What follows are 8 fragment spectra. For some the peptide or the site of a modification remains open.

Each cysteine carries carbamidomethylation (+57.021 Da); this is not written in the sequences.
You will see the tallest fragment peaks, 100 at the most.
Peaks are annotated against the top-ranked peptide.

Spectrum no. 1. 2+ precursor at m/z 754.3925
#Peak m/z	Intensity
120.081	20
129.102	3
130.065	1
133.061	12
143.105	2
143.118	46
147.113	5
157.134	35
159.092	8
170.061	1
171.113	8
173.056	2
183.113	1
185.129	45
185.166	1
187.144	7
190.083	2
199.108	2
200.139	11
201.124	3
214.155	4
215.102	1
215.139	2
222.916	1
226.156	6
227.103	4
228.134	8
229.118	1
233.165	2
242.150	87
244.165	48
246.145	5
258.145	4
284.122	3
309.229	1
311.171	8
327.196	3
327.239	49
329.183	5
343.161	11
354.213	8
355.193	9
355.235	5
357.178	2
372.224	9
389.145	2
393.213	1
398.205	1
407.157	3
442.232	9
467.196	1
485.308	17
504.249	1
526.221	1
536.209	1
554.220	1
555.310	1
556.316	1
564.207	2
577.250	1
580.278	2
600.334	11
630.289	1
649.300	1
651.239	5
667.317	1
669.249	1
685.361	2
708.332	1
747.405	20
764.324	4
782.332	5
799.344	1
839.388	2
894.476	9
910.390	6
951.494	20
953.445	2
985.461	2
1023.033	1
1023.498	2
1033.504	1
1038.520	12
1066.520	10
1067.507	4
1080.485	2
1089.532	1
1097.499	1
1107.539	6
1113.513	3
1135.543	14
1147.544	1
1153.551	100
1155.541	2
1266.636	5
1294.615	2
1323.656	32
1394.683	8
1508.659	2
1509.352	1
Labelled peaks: imm(F) 120.081; y1-H2O 129.102; internal GI-CO 143.118; y1 147.113; a2 157.134; internal GI 171.113; b2 185.129; internal IS(fo)-CO 201.124; a3 214.155; y2-H2O 226.156; internal IS(fo) 229.118; b3 242.150; y2 244.165; a4 327.239; y3-H2O 354.213; b4 355.235; internal DLQ 357.178; y3 372.224; internal S(fo)SGF 407.157; internal GFFD 467.196; y4 485.308; internal FDLQ 504.249; y5 600.334; y6 747.405; y7 894.476; y8 951.494; y9 1038.520; y10-H2O 1135.543; y10 1153.551; y11 1266.636; y12 1323.656; y13 1394.683
Best hit: LAGIS(fo)SGFFDLQPK 75%; LAGISS(fo)GFFDLQPK 15%
Observed mass: 1506.770 Da

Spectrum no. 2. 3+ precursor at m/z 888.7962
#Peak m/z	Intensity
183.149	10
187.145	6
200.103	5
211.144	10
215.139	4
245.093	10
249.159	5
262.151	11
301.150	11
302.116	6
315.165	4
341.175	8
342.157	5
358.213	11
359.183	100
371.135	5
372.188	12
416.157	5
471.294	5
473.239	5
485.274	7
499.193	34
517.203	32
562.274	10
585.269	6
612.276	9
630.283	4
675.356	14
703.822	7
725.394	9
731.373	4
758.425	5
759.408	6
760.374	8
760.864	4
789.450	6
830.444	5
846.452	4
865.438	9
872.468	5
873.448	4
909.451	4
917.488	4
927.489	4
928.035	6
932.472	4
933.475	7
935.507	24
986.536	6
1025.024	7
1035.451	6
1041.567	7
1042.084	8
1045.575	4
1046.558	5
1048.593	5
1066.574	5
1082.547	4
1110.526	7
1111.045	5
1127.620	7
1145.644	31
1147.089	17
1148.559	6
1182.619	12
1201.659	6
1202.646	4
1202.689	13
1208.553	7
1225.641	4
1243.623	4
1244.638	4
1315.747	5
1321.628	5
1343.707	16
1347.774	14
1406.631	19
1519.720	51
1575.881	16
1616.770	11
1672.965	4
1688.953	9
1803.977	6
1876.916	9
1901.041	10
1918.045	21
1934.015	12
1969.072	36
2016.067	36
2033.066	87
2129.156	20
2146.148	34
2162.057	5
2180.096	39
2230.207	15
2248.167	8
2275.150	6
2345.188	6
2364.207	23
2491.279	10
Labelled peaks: b3 301.150; internal PLF 358.213; y2-H2O 359.183; b4 372.188; internal LPLF 471.294; b5 485.274; y4 562.274; y5 675.356; b12(2+) 703.822; b13(2+) 760.374; b15(2+) 865.438; y7 935.507; y16(2+) 1025.024; y8 1048.593; y9 1145.644; y18(2+) 1147.089; b10 1148.559; y19(2+) 1182.619; b12 1406.631; b13 1519.720; b14 1616.770; b16 1876.916; y15 1934.015; y17-H2O 2162.057; y17 2180.096; y18-H2O 2275.150; y19 2364.207
Best hit: TAQALMDFNREELPLFILANW(ox)R 70%; something else 30%
Observed mass: 2663.367 Da

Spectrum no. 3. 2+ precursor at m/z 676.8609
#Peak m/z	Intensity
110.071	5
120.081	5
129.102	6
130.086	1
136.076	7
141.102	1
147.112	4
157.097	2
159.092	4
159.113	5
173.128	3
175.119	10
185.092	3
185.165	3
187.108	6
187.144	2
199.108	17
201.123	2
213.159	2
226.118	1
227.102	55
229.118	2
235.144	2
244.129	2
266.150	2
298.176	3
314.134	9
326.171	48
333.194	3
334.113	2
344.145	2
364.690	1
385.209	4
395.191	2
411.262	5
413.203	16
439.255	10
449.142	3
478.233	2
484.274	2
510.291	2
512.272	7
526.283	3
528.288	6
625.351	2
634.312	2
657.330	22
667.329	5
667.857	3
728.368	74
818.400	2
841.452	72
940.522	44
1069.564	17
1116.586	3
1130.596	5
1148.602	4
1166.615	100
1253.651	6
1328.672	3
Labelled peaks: imm(H) 110.071; internal SP-CO 157.097; a2 159.113; internal TV-CO 173.128; y1 175.119; internal SP 185.092; internal VI-CO 185.165; b2 187.108; internal PE-CO 199.108; internal TV 201.123; internal VI 213.159; internal PE 227.102; internal EV 229.118; b3-H2O 266.150; internal SPE 314.134; internal PEV 326.171; y6(2+) 364.690; a4 385.209; b4-H2O 395.191; b4 413.203; internal PEVI 439.255; a5 484.274; internal PEVIA 510.291; b5 512.272; y9-H2O(2+) 526.283; y4 528.288; b6 625.351; y5 657.330; prec-H2O(2+) 667.857; y6 728.368; y7 841.452; y8 940.522; y9 1069.564; y10-H2O 1148.602; y10 1166.615; y11 1253.651
Best hit: VSPEVIAEH(ox)TVR 70%; something else 30%
Observed mass: 1351.707 Da

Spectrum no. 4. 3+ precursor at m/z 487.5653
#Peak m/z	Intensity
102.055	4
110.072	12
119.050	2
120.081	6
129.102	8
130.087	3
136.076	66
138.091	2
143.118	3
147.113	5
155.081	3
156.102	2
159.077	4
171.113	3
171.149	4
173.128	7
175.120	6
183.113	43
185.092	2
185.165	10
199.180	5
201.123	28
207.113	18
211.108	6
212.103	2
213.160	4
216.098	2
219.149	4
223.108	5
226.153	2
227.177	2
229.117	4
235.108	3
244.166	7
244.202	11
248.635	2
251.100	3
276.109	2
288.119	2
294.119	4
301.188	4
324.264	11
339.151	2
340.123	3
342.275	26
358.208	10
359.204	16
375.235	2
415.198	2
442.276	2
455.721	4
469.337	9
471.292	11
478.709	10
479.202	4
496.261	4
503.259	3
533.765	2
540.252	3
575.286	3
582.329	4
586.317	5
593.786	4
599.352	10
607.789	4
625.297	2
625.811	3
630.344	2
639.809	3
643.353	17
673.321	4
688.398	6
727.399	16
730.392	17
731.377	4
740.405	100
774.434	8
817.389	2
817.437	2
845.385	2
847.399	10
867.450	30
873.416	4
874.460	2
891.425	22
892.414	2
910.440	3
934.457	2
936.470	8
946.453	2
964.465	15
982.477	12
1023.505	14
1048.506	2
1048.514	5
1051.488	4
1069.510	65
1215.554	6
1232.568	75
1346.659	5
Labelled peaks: a1 102.055; imm(H) 110.072; y1-H2O 129.102; y1-NH3 130.087; imm(Y) 136.076; internal LG-CO 143.118; y1 147.113; internal GP 155.081; internal LG 171.113; a2 201.123; b2-H2O 211.108; internal GGP 212.103; internal YS-CO 223.108; y2-H2O 226.153; b2 229.117; y2 244.166; internal YS 251.100; y3 301.188; internal SS(fo)H 340.123; y4 358.208; y5 471.292; y6-NH3 582.329; y6 599.352; y11-H2O(2+) 607.789; y7 730.392; y8 867.450; y9-H2O 964.465; y9 982.477; y10 1069.510; y11-NH3 1215.554; y11 1232.568
Best hit: EVYSS(fo)HMQLGGPK 80%; EVYS(fo)SHMQLGGPK 10%
Observed mass: 1459.674 Da

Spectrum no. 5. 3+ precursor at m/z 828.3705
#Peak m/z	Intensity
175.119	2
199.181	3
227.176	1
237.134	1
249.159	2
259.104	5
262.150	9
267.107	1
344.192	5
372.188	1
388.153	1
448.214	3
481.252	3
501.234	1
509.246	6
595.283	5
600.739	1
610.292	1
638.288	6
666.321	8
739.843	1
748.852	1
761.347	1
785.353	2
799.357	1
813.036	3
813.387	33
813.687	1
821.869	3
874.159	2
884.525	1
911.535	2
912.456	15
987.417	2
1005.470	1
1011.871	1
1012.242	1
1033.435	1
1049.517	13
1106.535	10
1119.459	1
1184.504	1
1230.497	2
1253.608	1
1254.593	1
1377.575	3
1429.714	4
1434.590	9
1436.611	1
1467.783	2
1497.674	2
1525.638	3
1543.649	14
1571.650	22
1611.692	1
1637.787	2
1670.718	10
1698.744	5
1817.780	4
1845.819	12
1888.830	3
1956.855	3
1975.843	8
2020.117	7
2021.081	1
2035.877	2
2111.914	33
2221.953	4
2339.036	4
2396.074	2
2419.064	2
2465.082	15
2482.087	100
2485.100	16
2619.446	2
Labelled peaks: y1 175.119; internal HV 237.134; b4 259.104; y2 262.150; internal HE 267.107; a5 344.192; b5 372.188; y4 448.214; a6 481.252; b6 509.246; y5 595.283; a7 610.292; b7 638.288; y6 666.321; y13-H2O(2+) 739.843; y13(2+) 748.852; y20(3+) 761.347; b8 785.353; y22(3+) 799.357; y7 813.387; y8 912.456; b10 987.417; y9 1049.517; y10 1106.535; b12 1230.497; y11 1253.608; b13 1377.575; b14 1434.590; a15 1543.649; b15 1571.650; b16 1670.718; y15 1698.744; b17 1817.780; y16 1845.819; b18 1888.830; y17-H2O 1956.855; b19 2035.877; y18 2111.914; b21 2221.953; y21 2339.036; y22 2396.074
Best hit: SGGGIHEFSDS(fo)QFGHVFAFGESR 85%; something else 15%
Backbone bonds with an ion: 19 of 22; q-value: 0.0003; Observed mass: 2482.090 Da; Residues whose order the peaks leave open: S9-D10, S11-Q12, G20-E21

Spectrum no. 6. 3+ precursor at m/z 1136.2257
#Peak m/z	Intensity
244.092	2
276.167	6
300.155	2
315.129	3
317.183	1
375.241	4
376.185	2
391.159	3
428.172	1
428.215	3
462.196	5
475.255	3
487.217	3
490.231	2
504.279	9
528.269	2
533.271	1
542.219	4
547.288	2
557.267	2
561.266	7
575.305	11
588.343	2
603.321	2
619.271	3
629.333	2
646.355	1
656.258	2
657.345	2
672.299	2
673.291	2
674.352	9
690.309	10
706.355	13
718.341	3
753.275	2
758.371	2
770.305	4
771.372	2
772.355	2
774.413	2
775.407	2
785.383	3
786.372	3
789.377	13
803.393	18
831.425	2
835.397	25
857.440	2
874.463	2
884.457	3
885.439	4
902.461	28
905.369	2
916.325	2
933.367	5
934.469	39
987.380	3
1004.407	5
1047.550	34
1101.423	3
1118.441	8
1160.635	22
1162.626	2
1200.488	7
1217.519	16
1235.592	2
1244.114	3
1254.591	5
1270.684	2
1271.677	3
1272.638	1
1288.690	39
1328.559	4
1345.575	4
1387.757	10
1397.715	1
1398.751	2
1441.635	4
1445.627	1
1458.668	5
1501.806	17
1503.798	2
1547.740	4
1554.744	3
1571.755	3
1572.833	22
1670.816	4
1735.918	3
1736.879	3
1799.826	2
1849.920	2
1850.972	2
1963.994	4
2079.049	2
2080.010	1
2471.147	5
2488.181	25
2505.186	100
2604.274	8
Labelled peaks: internal DQ 244.092; y2 276.167; b3 300.155; internal ADQ 315.129; internal FVE 376.185; internal DQF 391.159; b4 428.215; internal ADQF 462.196; internal FVEV 475.255; internal DQFV 490.231; y4 504.279; internal PGGTNN(deam) 542.219; b5-H2O 557.267; a6 646.355; b6 674.352; y6 706.355; b7-H2O 785.383; b7-NH3 786.372; b7 803.393; y7 835.397; a8 874.463; b8-H2O 884.457; b8-NH3 885.439; b8 902.461; y8 934.469; y9 1047.550; y10 1160.635; y23-H2O(2+) 1244.114; y11-H2O 1270.684; y11-NH3 1271.677; y11 1288.690; y12 1387.757; y13 1501.806; y14 1572.833; y15 1735.918; y17 1963.994; y23-NH3 2488.181; y23 2505.186; y24 2604.274
Best hit: IADQFVEVPGGTNN(deam)NNYANVQLIVEMAEVTR 45%; IADQFVEVPGGTN(deam)NNNYANVQLIVEMAEVTR 35%; IADQFVEVPGGTNNN(deam)NYANVQLIVEMAEVTR 10%
Observed mass: 3405.655 Da

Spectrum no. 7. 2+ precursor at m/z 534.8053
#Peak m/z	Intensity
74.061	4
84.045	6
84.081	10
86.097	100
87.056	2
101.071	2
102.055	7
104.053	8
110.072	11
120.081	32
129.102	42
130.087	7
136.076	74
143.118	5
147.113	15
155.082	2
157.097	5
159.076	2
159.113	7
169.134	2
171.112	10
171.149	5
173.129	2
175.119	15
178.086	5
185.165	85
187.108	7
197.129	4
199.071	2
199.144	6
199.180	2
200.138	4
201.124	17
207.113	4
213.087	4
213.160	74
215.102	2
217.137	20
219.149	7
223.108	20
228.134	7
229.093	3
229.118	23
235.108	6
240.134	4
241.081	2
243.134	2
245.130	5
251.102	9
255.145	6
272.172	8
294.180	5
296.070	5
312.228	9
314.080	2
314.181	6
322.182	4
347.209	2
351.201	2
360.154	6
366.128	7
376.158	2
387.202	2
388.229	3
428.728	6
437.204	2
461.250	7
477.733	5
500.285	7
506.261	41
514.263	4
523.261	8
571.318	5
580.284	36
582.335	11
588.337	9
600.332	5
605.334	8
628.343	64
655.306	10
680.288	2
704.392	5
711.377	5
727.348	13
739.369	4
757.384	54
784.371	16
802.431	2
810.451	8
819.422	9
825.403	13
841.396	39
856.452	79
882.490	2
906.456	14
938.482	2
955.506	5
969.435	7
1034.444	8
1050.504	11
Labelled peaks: imm(E-H2O) 84.045; imm(L/I) 86.097; imm(E) 102.055; internal VV-CO 171.149; y1 175.119; a2 185.165; internal VV 199.144; internal VE-CO 201.124; b2 213.160; internal VE 229.118; y2-NH3 255.145; y2 272.172; b3 312.228; y8(2+) 428.728; y4 500.285; y5 571.318; y6 628.343; y7-H2O 739.369; y7 757.384; y8 856.452
Best hit: LVVEGAS(fo)IPR 90%
Backbone bonds with an ion: 7 of 9; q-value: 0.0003; Observed mass: 1067.596 Da; Residues whose order the peaks leave open: L1-V2, S7-I8

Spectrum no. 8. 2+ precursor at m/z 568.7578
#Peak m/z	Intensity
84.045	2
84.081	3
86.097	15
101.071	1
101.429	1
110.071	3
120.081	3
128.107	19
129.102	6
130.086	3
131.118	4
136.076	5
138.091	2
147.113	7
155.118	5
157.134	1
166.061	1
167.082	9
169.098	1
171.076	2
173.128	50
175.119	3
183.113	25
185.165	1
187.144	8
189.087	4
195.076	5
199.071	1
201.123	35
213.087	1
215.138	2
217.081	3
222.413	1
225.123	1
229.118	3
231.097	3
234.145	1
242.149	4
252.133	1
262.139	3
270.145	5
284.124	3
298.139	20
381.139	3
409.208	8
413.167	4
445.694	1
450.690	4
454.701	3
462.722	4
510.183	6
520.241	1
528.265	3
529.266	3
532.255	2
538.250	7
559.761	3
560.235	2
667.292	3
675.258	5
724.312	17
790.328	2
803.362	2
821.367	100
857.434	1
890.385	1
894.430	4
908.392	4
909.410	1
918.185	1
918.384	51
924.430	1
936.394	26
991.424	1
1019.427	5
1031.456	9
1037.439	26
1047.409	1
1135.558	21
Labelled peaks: none made
Best hit: none found
Observed mass: 1135.501 Da

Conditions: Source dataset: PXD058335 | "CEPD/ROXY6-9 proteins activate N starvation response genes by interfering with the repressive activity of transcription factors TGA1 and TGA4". Sample species: Arabidopsis thaliana. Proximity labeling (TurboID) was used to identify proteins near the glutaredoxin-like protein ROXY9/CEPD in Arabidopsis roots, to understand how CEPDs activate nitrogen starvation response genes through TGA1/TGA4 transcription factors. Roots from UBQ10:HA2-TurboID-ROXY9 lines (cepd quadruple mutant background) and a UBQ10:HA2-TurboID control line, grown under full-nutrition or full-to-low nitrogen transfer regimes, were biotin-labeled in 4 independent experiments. The digesting enzyme was trypsin. Spectra were acquired on Q Exactive HF. Fragments with a clear isotope pattern were recalculated as singly charged ions.